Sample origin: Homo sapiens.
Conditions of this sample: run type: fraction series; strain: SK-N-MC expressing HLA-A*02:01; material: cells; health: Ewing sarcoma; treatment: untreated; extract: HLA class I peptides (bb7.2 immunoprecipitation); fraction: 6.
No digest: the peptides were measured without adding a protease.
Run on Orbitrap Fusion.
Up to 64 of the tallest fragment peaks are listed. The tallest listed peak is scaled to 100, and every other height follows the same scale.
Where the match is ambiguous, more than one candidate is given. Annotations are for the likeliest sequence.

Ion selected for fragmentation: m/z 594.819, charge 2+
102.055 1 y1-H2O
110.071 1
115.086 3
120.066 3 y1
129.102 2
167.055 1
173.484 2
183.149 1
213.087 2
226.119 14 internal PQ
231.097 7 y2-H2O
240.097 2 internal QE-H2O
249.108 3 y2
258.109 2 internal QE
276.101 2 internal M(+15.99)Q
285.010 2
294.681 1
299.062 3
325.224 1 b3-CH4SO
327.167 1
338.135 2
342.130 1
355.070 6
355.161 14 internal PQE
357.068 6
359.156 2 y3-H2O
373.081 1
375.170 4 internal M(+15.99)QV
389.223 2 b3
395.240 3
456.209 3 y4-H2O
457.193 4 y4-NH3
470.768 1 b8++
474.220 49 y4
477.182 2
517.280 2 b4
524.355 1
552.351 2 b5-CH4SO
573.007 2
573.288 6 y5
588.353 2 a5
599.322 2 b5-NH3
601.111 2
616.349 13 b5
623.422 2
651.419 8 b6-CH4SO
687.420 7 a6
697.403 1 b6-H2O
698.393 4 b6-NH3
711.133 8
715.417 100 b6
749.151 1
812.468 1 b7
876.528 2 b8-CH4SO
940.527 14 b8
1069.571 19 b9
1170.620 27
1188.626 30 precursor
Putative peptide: KLM(+15.99)QVVPQET (99%)
Modified residues: oxidation on M3
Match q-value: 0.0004
Protein's organism: Homo sapiens